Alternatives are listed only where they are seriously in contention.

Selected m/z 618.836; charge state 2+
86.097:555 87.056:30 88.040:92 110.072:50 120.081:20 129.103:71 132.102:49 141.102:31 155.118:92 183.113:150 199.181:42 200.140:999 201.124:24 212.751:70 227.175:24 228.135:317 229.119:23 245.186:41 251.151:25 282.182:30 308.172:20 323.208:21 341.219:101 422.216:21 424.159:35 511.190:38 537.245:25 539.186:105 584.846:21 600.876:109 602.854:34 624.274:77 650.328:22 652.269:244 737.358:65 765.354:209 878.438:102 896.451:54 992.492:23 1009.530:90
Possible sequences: {"NLLDDNGHIIL": 0.90}
Modified residues: none
Chemical formula: C54H89N15O18
Calculated monoisotopic mass: 1235.6510 Da
Share of listed intensity explained: 64%
Observed mass: 1235.657 Da
Fragment ions:
imm. L/I: 86.097
a1: 87.056
imm. D: 88.040
imm. H: 110.072
y1: 132.102
a2: 200.140
LD-CO internal: 201.124
y2-H2O: 227.175
b2: 228.135
LD internal: 229.119
y2: 245.186
HI internal: 251.151
GHI internal: 308.172
b3-H2O: 323.208
b3: 341.219
NGHI internal: 422.216
DNGH internal: 424.159
y8-H2O: 878.438
y8: 896.451
y9: 1009.530

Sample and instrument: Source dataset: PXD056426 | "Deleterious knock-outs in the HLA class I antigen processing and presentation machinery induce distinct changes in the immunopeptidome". The sample was sourced from Homo sapiens. Sample details: strain: HAP1; material: cultured cells; extract: HLA class I immunopeptides (W6/32 immunoprecipitation). Protease digestion: not performed. These are HCD spectra acquired on Q Exactive HF.